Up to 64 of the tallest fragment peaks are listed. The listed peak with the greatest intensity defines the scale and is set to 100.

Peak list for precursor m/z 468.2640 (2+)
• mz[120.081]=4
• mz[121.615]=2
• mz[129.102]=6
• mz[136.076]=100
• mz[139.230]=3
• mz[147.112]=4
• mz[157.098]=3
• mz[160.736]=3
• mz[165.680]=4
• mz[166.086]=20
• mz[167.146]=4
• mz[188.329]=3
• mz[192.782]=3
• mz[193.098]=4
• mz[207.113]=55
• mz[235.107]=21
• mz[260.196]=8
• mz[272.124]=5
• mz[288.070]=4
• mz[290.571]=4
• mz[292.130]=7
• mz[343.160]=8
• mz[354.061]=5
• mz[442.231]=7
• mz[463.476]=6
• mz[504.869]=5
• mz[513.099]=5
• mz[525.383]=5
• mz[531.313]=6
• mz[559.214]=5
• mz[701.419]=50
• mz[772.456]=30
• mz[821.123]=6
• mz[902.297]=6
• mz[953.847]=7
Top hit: YAGIGDVIK (99%)
Modifications: none; Formula: C43H70N10O13; Calculated mass: 934.5124 Da; Precursor error: +1.1 ppm; Share of listed intensity explained: 71%; Bond coverage: 6 of 8; Protein match: Large ribosomal subunit protein uL14 (rplN, A0A2K8UEX0); Precursor neutral mass: 934.513 Da; Residues the ladder does not order: G5-V7
Annotated peaks: {"147.112": "y1", "260.196": "y2", "531.313": "y5", "701.419": "y7", "772.456": "y8", "235.107": "b2", "292.130": "b3", "129.102": "y1-H2O", "207.113": "a2", "272.124": "GDV internal", "343.160": "GIGD internal", "136.076": "immonium Y"}

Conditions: Organism: Candidatus Thiodictyon syntrophicum str. Cad16. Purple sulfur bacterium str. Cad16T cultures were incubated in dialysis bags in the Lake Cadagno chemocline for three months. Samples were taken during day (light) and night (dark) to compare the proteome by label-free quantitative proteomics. The enzyme used for digestion was trypsin. Data were collected with HCD fragmentation on Q Exactive.